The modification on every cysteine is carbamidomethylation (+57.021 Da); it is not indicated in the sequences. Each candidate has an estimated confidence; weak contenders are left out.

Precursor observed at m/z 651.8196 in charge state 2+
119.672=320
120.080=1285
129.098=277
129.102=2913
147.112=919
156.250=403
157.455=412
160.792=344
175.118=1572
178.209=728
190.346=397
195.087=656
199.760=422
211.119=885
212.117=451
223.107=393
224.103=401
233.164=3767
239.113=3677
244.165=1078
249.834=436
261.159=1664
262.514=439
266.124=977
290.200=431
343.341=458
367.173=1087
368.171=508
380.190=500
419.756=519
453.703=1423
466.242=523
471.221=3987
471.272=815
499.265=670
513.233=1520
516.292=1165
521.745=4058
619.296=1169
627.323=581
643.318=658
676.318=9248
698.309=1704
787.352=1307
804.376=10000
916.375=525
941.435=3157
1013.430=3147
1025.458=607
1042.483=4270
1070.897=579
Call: FITHQGGCGGIR, high, 99%
Mods: only the fixed ones; Monoisotopic mass: 1301.6299 Da; Mass error: -4.0 ppm; Bonds covered: 6 of 11; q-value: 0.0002; Protein match: Altronate dehydratase (Fjoh_4258, A5FBZ9); Protein positions: 195-206; Precursor neutral mass: 1301.625 Da
Matched peaks:
120.080: Imm-F
175.118: y1
211.119: int(TH-CO)
233.164: a2
239.113: int(TH)
261.159: b2
266.124: int(HQ)
367.173: int(THQ)
471.221: y9++
471.272: a4
499.265: b4
513.233: y10-NH3++
521.745: y10++
619.296: y6
627.323: b5
676.318: y7
787.352: y8-NH3
804.376: y8
941.435: y9
1025.458: y10-NH3
1042.483: y10

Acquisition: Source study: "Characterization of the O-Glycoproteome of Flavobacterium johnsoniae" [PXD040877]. The analysed material came from Flavobacterium johnsoniae UW101. Conditions of this sample: strain: UW101; extract: SDS-PAGE gel bands, trypsin digest. Cleaved with trypsin. Measurements were performed with Orbitrap Fusion Lumos as the instrument.